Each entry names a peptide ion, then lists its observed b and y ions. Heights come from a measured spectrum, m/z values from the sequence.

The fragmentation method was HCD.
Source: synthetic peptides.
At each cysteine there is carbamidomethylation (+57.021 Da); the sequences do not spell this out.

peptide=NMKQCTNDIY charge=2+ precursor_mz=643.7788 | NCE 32
<peaks>
peak 182.081 I=470 (y(1))
peak 246.091 I=170 (b(2))
peak 295.165 I=120 (y(2))
peak 374.186 I=90 (b(3))
peak 496.700 I=230 (b(8) 2+)
peak 502.244 I=200 (b(4))
peak 625.283 I=50 (y(5))
peak 662.275 I=110 (b(5))
peak 763.323 I=120 (b(6))
peak 877.365 I=70 (b(7))
peak 992.392 I=1000 (b(8))
peak 1041.467 I=70 (y(8))
</peaks>

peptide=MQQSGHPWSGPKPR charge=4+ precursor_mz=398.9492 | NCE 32
<peaks>
peak 175.119 I=110 (y(1))
peak 249.163 I=90 (y(4) 2+)
peak 260.106 I=70 (b(2))
peak 272.172 I=240 (y(2))
peak 277.674 I=80 (y(5) 2+)
peak 308.840 I=150 (y(8) 3+)
peak 321.190 I=100 (y(6) 2+)
peak 354.526 I=60 (y(9) 3+)
peak 373.533 I=20 (y(10) 3+)
peak 400.267 I=60 (y(3))
peak 402.544 I=100 (y(11) 3+)
peak 414.230 I=180 (y(7) 2+)
peak 462.756 I=1000 (y(8) 2+)
peak 497.319 I=180 (y(4))
peak 520.224 I=120 (b(9) 2+)
peak 531.286 I=40 (y(9) 2+)
peak 554.341 I=240 (y(5))
peak 559.796 I=50 (y(10) 2+)
peak 603.312 I=180 (y(11) 2+)
peak 641.373 I=740 (y(6))
peak 827.452 I=230 (y(7))
peak 924.505 I=330 (y(8))
</peaks>

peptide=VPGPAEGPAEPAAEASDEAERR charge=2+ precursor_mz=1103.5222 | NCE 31
<peaks>
peak 175.119 I=270 (y(1))
peak 197.128 I=30 (b(2))
peak 331.220 I=140 (y(2))
peak 422.240 I=30 (b(5))
peak 531.300 I=80 (y(4))
peak 551.282 I=110 (b(6))
peak 608.304 I=30 (b(7))
peak 651.308 I=70 (y(12) 2+)
peak 660.342 I=290 (y(5))
peak 776.394 I=30 (b(9))
peak 799.874 I=60 (y(15) 2+)
peak 828.385 I=550 (y(16) 2+)
peak 892.906 I=30 (y(17) 2+)
peak 905.436 I=300 (b(10))
peak 928.424 I=40 (y(18) 2+)
peak 933.438 I=90 (y(8))
peak 976.951 I=160 (y(19) 2+)
peak 1005.462 I=1000 (y(20) 2+)
peak 1016.466 I=50 (b(21) 2+)
peak 1053.988 I=370 (y(21) 2+)
peak 1073.526 I=110 (b(12))
peak 1133.518 I=30 (y(10))
peak 1273.606 I=30 (b(14))
peak 1301.608 I=240 (y(12))
peak 1344.643 I=30 (b(15))
peak 1546.702 I=90 (b(17))
peak 1655.762 I=40 (y(16))
</peaks>

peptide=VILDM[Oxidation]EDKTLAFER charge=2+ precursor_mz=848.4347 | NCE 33
<peaks>
peak 175.119 I=355 (y(1))
peak 213.160 I=1000 (b(2))
peak 304.162 I=113 (y(2))
peak 326.244 I=81 (b(3))
peak 432.751 I=32 (y(7) 2+)
peak 441.271 I=129 (b(4))
peak 451.230 I=258 (y(3))
peak 490.264 I=32 (y(8) 2+)
peak 522.267 I=387 (y(4))
peak 554.785 I=32 (y(9) 2+)
peak 587.805 I=32 (b(10) 2+)
peak 588.306 I=48 (b(5))
peak 628.303 I=452 (y(10) 2+)
peak 635.351 I=290 (y(5))
peak 685.816 I=484 (y(11) 2+)
peak 717.349 I=16 (b(6))
peak 736.399 I=597 (y(6))
peak 742.359 I=1000 (y(12) 2+)
peak 798.901 I=274 (y(13) 2+)
peak 832.376 I=32 (b(7))
peak 864.494 I=564 (y(7))
peak 979.521 I=452 (y(8))
peak 1061.518 I=32 (b(9))
peak 1108.563 I=371 (y(9))
peak 1174.602 I=48 (b(10))
peak 1245.640 I=16 (b(11))
peak 1255.599 I=113 (y(10))
peak 1370.626 I=226 (y(11))
peak 1483.710 I=177 (y(12))
</peaks>

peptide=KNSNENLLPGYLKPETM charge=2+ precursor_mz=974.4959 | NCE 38
<peaks>
peak 150.058 I=370 (y(1))
peak 243.145 I=204 (b(2))
peak 251.106 I=630 (y(2))
peak 380.149 I=111 (y(3))
peak 477.201 I=1000 (y(4))
peak 573.263 I=222 (b(5))
peak 605.296 I=500 (y(5))
peak 687.306 I=222 (b(6))
peak 784.925 I=56 (b(14) 2+)
peak 800.390 I=426 (b(7))
peak 913.474 I=500 (b(8))
peak 1035.518 I=315 (y(9))
peak 1067.548 I=148 (b(10))
peak 1230.611 I=222 (b(11))
peak 1343.695 I=93 (b(12))
</peaks>

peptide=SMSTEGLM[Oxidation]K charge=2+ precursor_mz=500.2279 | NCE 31
<peaks>
peak 147.113 I=150 (y(1))
peak 219.080 I=480 (b(2))
peak 294.148 I=240 (y(2))
peak 306.112 I=60 (b(3))
peak 407.232 I=50 (y(3))
peak 456.712 I=20 (y(8) 2+)
peak 464.254 I=270 (y(4))
peak 593.296 I=290 (y(5))
peak 694.344 I=250 (y(6))
peak 781.376 I=1000 (y(7))
</peaks>

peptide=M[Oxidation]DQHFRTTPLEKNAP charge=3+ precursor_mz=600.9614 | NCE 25
<peaks>
peak 116.071 I=625 (y(1))
peak 187.108 I=250 (y(2))
peak 517.230 I=625 (b(8) 2+)
peak 686.819 I=375 (b(11) 2+)
peak 750.867 I=375 (b(12) 2+)
peak 768.425 I=250 (y(7))
peak 807.888 I=250 (b(13) 2+)
peak 843.407 I=1000 (b(14) 2+)
</peaks>

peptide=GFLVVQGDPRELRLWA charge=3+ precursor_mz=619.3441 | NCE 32
<peaks>
peak 205.097 I=150 (b(2))
peak 273.163 I=30 (y(4) 2+)
peak 318.181 I=250 (b(3))
peak 417.250 I=70 (b(4))
peak 516.318 I=20 (b(5))
peak 520.804 I=1000 (y(8) 2+)
peak 606.828 I=50 (y(10) 2+)
peak 658.404 I=10 (y(5))
peak 670.857 I=170 (y(11) 2+)
peak 720.391 I=460 (y(12) 2+)
peak 769.926 I=340 (y(13) 2+)
peak 826.468 I=140 (y(14) 2+)
</peaks>

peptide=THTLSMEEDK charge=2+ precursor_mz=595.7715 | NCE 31
<peaks>
peak 147.113 I=120 (y(1))
peak 239.114 I=1000 (b(2))
peak 262.140 I=200 (y(2))
peak 340.162 I=150 (b(3))
peak 391.182 I=80 (y(3))
peak 453.246 I=20 (b(4))
peak 520.225 I=70 (y(4))
peak 540.278 I=10 (b(5))
peak 545.248 I=190 (y(9) 2+)
peak 651.265 I=70 (y(5))
peak 671.318 I=20 (b(6))
peak 738.297 I=200 (y(6))
peak 800.361 I=40 (b(7))
peak 851.382 I=260 (y(7))
peak 929.403 I=20 (b(8))
peak 952.429 I=740 (y(8))
peak 1044.430 I=30 (b(9))
</peaks>

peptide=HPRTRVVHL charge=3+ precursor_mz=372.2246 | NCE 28
<peaks>
peak 132.102 I=230 (y(1))
peak 235.119 I=20 (b(2))
peak 269.161 I=60 (y(2))
peak 324.688 I=100 (b(5) 2+)
peak 362.727 I=10 (y(6) 2+)
peak 374.222 I=50 (b(6) 2+)
peak 423.756 I=370 (b(7) 2+)
peak 440.777 I=20 (y(7) 2+)
peak 467.298 I=10 (y(4))
peak 489.304 I=530 (y(8) 2+)
peak 492.286 I=1000 (b(8) 2+)
peak 724.446 I=10 (y(6))
peak 846.506 I=40 (b(7))
</peaks>

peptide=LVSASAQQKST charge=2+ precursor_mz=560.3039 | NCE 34
<peaks>
peak 120.066 I=100 (y(1))
peak 207.098 I=100 (y(2))
peak 213.160 I=880 (b(2))
peak 296.158 I=10 (y(5) 2+)
peak 300.192 I=210 (b(3))
peak 335.193 I=280 (y(3))
peak 371.229 I=30 (b(4))
peak 375.193 I=40 (y(7) 2+)
peak 410.712 I=10 (y(8) 2+)
peak 454.228 I=30 (y(9) 2+)
peak 458.261 I=30 (b(5))
peak 463.251 I=200 (y(4))
peak 500.775 I=10 (b(10) 2+)
peak 529.298 I=20 (b(6))
peak 591.310 I=110 (y(5))
peak 657.357 I=20 (b(7))
peak 662.347 I=190 (y(6))
peak 749.379 I=290 (y(7))
peak 785.415 I=20 (b(8))
peak 820.416 I=160 (y(8))
peak 907.448 I=1000 (y(9))
peak 1000.542 I=20 (b(10))
peak 1006.516 I=90 (y(10))
</peaks>